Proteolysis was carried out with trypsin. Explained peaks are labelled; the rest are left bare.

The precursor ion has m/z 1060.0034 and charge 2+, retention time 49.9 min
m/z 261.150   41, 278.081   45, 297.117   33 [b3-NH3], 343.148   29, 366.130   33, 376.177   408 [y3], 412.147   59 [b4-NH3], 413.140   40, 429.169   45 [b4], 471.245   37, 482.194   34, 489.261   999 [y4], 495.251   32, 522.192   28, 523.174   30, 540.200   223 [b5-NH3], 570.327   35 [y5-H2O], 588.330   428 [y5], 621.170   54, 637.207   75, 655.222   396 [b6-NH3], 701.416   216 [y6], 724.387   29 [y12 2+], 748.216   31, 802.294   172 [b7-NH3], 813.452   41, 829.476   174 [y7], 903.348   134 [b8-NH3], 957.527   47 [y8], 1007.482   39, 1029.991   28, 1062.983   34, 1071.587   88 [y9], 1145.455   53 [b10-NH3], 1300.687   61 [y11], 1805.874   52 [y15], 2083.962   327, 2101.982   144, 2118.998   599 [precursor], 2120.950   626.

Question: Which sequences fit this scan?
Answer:
1. QANDQDFTQNQQLVLDNK (99%)